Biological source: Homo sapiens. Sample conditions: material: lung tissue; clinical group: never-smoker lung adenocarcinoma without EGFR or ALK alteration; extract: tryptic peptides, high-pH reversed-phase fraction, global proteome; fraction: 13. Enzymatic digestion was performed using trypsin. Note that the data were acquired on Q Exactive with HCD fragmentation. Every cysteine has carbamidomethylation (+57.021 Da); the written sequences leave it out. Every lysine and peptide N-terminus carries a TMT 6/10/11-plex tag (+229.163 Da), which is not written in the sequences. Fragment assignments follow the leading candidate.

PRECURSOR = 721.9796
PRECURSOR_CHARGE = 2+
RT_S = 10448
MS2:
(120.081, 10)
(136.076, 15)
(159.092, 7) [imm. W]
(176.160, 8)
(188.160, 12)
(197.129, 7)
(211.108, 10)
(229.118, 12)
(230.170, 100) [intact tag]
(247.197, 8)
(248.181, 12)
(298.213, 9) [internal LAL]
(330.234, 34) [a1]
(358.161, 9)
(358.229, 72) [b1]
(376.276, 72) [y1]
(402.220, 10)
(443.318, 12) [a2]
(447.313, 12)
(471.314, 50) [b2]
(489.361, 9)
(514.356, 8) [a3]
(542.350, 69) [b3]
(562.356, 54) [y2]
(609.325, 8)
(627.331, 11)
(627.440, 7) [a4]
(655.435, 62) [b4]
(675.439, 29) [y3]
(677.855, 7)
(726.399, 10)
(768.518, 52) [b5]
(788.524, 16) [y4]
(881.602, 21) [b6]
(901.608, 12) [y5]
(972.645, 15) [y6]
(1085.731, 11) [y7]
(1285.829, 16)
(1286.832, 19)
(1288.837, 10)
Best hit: QLALLLWK
Reliability: 0.99
Runners-up: none
PTMs: only the fixed ones | Elemental formula: C65[13C]8H121N13[15N]2O14 | Precursor mass error: +1.4 ppm | Bond coverage: 7 of 7 | Protein match: Phospholipid-transporting ATPase ABCA3 (ABCA3, Q99758) | Residues: 6-13 | Order not shown by the fragments: none